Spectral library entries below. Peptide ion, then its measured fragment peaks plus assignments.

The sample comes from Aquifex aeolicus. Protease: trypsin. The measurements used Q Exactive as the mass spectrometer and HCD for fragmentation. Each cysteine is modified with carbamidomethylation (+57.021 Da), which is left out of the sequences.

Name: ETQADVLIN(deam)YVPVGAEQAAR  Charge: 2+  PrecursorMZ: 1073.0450
```
150.791:3
175.119:6 y(1)
185.346:4
195.002:4
230.114:6 int TQ
262.873:4
286.141:7 int ADV
315.130:9 int QAD
323.136:8
341.145:17 b(3)-H2O
359.154:6 b(3)
371.231:4
399.222:6 int ADVL
412.180:8 b(4)-H2O
413.195:4
416.177:9 int TQAD
430.186:5
445.251:8 y(4)
486.040:4
506.367:5
509.203:5
527.206:21 b(5)-H2O
545.221:11 b(5)
626.277:10 b(6)-H2O
627.271:7
644.289:18 b(6)
691.366:5
702.349:11 y(7)
739.360:12 b(7)-H2O
740.341:6 b(7)-NH3
757.373:21 b(7)
852.435:5 b(8)-H2O
870.453:9 b(8)
898.474:82 y(9)
900.471:6
984.814:4
997.541:36 y(10)
1160.604:24 y(11)
1258.610:6 y(12)-NH3
1275.630:100 y(12)
1286.649:6
1388.722:51 y(13)
1501.800:37 y(14)
1600.879:12 y(15)
1601.837:7
1716.892:9
```
Chance of being right: 0.99

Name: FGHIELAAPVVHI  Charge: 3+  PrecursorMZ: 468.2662
```
169.133:18 int PV-CO
175.119:32
187.144:11
197.129:22 int PV
200.617:13
201.123:18
214.345:10
215.139:24
223.156:17
237.133:20 int VH
248.360:10
252.066:13
269.160:100 y(2)
282.679:64 y(5)(2+)
342.155:19 b(3)
364.198:11
368.230:47 y(3)
433.253:32 int PVVH
451.267:16
455.240:17 b(4)
549.266:15
564.350:57 y(5)
584.283:39 b(5)
585.299:12
624.364:15
635.383:19 y(6)
655.318:43
656.310:13
669.370:12 a(6)
697.367:39 b(6)
726.365:20
768.406:49 b(7)
839.451:15
1085.565:11
1270.187:13
```
Chance of being right: 0.99

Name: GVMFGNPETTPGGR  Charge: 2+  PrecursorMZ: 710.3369
```
155.081:4 int PG
157.097:20 b(2)
173.091:4
175.118:6 y(1)
193.097:4
201.087:3
201.122:8
221.091:4
229.118:7
243.115:8
251.121:11 int MF-CO
258.108:9
276.137:4
279.117:6 int MF
279.170:5
283.140:5
286.138:14
288.139:14 b(3)
292.129:5
295.165:6
296.169:6
311.136:6
319.139:4 int FGN
341.146:4 int NPE
344.144:9
357.176:4 int TTPG
358.176:4
359.159:5
369.186:4 y(4)-NH3
376.168:6
386.215:25 y(4)
387.210:6
394.175:4
403.201:4
404.167:4
407.705:11 y(8)(2+)
412.184:8
413.185:10
430.196:6
431.194:8
442.177:4
461.188:5
475.222:4
476.223:6
487.262:8 y(5)
532.250:5
533.245:8
550.270:10
559.253:3
560.256:18
561.252:12
578.265:11
588.315:10 y(6)
717.357:5 y(7)
720.313:7
814.404:100 y(8)
833.400:10
903.471:4
928.448:17 y(9)
962.438:11
985.469:41 y(10)
1132.539:18 y(11)
1190.554:5
1263.580:5 y(12)
```
Chance of being right: 0.99

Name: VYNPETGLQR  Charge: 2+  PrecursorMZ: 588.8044
```
169.097:23
171.113:31
175.119:14 y(1)
185.164:5
186.124:88
214.119:19
215.139:57
218.149:13
227.102:5
231.097:5
235.144:47 a(2)
241.082:6
242.149:7
243.133:28
249.159:11
250.118:5
261.086:6
263.140:23 b(2)
278.114:14
315.202:24
326.171:9
328.151:7 int PET
344.182:5
372.177:5
377.182:14 b(3)
391.712:7 y(7)-H2O(2+)
400.716:21 y(7)(2+)
412.220:6
417.247:11
440.713:12
451.209:7
473.280:7 y(4)
475.235:7
483.209:5
500.284:6
506.265:9
564.283:19
574.332:18 y(5)
583.271:6
613.368:6
620.289:6
636.775:8
677.368:14
693.315:8
703.377:7 y(6)
742.852:10
774.850:9
775.349:11
800.426:100 y(7)
806.407:17
847.435:11
871.455:31
897.448:8 y(8)-NH3
901.401:49
914.470:43 y(8)
934.470:17
935.452:50
1000.490:13
1005.504:18
1064.490:17
1076.537:6
1077.530:7 y(9)
1088.509:9
1125.505:9
```
Chance of being right: 0.99

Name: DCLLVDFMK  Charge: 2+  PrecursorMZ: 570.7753
```
155.081:4
159.076:15
159.090:4
168.029:4
171.112:4
173.129:4
175.118:7
183.149:4
185.055:7
185.165:4 int LV-CO
187.071:3
187.107:6 int VD-CO
197.128:3
199.180:8 int LL-CO
201.123:5
213.159:6 int LV
215.103:4 int VD
215.139:6
227.175:7 int LL
234.053:6
235.107:5 int DF-CO
242.011:7
244.093:3
246.127:9
248.069:24 a(2)
251.121:3
252.132:3
259.038:17
263.103:9 int DF
276.064:100 b(2)
278.153:23 y(2)
298.139:41
328.186:18 int LVD
362.170:15 int VDF
376.186:4
389.148:27 b(3)
394.141:4 int DFM
425.221:31 y(3)
441.271:5 int LLVD
447.261:6
475.257:11 int LVDF
489.271:3
495.306:9
502.229:4 b(4)
507.228:4
530.298:4
540.248:34 y(4)
560.349:3
588.339:5
602.351:4
603.350:4
606.304:3
620.305:3
630.372:5
639.317:52 y(5)
658.369:6
659.372:9
715.432:3
752.400:84 y(6)
758.442:4
803.463:4
865.484:60 y(7)
951.538:4
1035.499:3
```
Chance of being right: 0.99